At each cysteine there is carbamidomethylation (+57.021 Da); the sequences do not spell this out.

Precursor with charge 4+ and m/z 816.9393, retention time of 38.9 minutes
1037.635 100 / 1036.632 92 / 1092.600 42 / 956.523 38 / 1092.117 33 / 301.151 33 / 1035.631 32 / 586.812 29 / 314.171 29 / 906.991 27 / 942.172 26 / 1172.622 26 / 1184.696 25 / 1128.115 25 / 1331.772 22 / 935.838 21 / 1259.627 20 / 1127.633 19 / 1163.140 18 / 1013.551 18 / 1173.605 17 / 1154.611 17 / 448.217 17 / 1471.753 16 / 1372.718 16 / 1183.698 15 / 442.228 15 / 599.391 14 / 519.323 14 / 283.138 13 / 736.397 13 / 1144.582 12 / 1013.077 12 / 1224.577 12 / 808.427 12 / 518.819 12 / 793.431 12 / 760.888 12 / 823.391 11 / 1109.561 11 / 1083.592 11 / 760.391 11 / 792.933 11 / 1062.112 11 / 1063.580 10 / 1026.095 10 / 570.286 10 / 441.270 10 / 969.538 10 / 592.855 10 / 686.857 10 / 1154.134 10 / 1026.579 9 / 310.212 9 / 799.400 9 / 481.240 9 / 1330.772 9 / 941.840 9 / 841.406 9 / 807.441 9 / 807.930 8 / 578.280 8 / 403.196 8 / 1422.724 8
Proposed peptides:
#1 DVVQPAGSSVAAGTLVDLIVLDSDTNQPVKGAK, probability 0.99
Modified residues: none
Monoisotopic mass: 3263.7249 Da
Precursor error: +1.0 ppm
Bond coverage: 16 of 32
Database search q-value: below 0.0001
From protein: Lipoprotein (MXAN_6884, Q1CX74)
Protein positions: 51-83
Species: Myxococcus xanthus
Measured neutral mass: 3263.728 Da
Order not shown by the fragments: D1-V3, P5-S9, D17-L18, S23-Q27, P28-K33
Marked peaks: 956.523 (y18++) | 1092.117 (y21++) | 301.151 (internal AAGT) | 314.171 (b3+) | 906.991 (y17++) | 942.172 (y29+++ M+1) | 1259.627 (y12+) | 1127.633 (y22++) | 1163.140 (y23++) | 1154.611 (y23-NH3++) | 1471.753 (y14+) | 1372.718 (y13+) | 442.228 (b4+) | 599.391 (y6+) | 736.397 (y14++) | 1144.582 (y11+) | 1013.077 (y19++) | 793.431 (y15++ M+1) | 823.391 (b9-H2O+) | 1083.592 (y21-NH3++) | 792.933 (y15++) | 1063.580 (y20++) | 441.270 (internal LVDL) | 686.857 (y13++) | 1154.134 (y23-H2O++) | 941.840 (y29+++) | 841.406 (b9+)

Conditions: The sample was taken from Myxococcus xanthus DK 1622. Recorded for this sample: strain: DK1622 background; material: cells. The digestion used trypsin. Acquisition: HCD on Orbitrap Exploris 480.